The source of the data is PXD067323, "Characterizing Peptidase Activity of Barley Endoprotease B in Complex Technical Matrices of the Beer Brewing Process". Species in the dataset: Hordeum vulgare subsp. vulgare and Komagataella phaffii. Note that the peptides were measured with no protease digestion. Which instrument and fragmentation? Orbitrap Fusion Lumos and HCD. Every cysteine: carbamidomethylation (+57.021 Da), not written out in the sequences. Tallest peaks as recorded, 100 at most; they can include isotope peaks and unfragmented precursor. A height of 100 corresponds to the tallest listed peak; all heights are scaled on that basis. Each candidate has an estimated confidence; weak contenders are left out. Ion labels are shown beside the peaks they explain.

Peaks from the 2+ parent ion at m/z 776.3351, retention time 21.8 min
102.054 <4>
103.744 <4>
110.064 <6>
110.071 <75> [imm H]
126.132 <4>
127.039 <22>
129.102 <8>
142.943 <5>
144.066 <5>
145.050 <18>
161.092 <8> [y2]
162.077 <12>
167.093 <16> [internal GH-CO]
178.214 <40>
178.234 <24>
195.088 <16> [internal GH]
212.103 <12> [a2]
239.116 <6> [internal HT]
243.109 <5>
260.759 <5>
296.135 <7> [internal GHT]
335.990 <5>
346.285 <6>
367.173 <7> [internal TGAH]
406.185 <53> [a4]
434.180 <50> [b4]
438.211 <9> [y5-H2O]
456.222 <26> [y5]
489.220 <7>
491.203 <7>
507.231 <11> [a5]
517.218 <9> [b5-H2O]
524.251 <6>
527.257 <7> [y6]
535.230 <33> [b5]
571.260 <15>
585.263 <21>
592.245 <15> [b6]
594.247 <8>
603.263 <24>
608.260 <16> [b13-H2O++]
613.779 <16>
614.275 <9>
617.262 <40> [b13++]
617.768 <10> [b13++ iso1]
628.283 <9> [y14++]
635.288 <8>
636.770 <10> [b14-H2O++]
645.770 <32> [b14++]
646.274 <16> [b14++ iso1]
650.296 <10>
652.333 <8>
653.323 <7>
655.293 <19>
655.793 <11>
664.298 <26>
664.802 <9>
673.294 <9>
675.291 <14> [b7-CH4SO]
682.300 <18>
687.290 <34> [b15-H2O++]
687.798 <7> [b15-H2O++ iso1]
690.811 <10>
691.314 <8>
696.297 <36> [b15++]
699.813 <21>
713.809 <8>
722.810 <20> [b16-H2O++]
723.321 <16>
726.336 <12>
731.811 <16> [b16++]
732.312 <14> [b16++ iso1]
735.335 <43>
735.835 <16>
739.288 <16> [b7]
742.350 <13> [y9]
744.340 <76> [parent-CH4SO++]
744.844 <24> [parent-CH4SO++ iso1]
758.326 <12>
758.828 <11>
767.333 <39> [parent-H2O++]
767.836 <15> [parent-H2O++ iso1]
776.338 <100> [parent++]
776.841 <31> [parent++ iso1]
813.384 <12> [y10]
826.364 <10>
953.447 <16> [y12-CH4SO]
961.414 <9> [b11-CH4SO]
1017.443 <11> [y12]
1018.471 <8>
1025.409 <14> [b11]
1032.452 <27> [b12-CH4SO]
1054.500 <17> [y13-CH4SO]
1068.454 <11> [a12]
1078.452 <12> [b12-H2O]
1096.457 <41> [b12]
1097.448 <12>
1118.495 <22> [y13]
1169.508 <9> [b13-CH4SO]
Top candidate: (-17.03)-QQGHTGM(+15.99)AGTGAHGTAA (99%)
PTMs: cyclisation to pyroglutamate on the N-terminus and oxidation on M7; Molecular formula: C61H94N22O24S; Calculated monoisotopic mass: 1550.6532 Da; Precursor error: +1.6 ppm; Explained intensity: 66%; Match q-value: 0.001; Residues the ladder does not order: Q1-G3, G9-G11